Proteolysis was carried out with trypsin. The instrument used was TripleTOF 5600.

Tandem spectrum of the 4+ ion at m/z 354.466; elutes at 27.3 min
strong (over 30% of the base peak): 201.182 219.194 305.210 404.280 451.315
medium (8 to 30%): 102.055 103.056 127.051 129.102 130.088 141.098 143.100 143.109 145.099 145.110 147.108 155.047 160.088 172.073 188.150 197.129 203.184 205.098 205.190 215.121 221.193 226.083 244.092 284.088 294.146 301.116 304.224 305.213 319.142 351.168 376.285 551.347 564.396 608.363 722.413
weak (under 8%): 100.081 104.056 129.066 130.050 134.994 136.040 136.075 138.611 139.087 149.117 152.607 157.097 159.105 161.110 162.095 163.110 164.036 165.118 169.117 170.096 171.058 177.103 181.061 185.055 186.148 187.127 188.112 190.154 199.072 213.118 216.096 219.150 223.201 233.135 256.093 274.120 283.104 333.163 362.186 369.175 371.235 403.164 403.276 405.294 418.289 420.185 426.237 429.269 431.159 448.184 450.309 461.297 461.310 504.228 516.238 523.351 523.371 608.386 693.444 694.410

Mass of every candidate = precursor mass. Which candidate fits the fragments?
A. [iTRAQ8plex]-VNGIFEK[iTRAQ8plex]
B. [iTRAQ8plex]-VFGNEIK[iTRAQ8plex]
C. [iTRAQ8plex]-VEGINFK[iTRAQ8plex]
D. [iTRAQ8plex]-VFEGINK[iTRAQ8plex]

Option: B; peptide: [iTRAQ8plex]-VFGNEIK[iTRAQ8plex]. b and y ion matches: 2 for A, 7 for B, 2 for C and 3 for D.

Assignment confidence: very strong, 99%
Fragment annotation: imm(E) at 102.055, tag ion at 305.210, a1 at 376.285, b1 at 404.280, internal-FGNE at 448.184, y1 at 451.315, a2 at 523.351, b2 at 551.347, y2 at 564.396, b3 at 608.363, y3 at 693.444, b4 at 722.413